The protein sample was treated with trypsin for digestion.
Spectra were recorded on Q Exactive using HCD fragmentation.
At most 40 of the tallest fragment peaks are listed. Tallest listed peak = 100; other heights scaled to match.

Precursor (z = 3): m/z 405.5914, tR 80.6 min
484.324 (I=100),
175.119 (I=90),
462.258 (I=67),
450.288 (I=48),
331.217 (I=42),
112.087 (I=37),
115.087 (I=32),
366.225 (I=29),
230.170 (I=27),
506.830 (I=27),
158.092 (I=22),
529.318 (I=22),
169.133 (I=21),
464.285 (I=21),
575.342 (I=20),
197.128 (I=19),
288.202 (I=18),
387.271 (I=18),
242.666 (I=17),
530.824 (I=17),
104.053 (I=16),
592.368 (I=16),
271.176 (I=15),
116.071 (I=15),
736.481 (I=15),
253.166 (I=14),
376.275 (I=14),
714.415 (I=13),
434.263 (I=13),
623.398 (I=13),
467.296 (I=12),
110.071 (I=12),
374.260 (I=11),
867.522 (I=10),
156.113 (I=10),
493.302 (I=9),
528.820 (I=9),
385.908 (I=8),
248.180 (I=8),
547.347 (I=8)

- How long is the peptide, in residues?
  8 residues.

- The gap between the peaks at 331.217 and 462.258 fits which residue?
  The gap comes to 131.041. The residue that fits is methionine (M), residue mass 131.040.

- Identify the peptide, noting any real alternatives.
  [TMT6plex]-TMLRPVLR [99%]

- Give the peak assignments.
  imm. M at 104.05 | imm. R-NH3 at 112.09 | y1-NH3 at 158.09 | PV-CO internal at 169.13 | y1 at 175.12 | PV internal at 197.13 | whole tag at 230.17 | y4 2+ at 242.67 | y2-NH3 at 271.18 | y2 at 288.20 | b1 at 331.22 | b4 2+ at 366.23 | y3 at 387.27 | a2 at 434.26 | b2 at 462.26 | b6 2+ at 464.29 | y4-NH3 at 467.30 | y4 at 484.32 | a3 at 547.35 | b3 at 575.34 | y5-NH3 at 623.40 | b4-NH3 at 714.42 | y6-NH3 at 736.48 | y7-NH3 at 867.52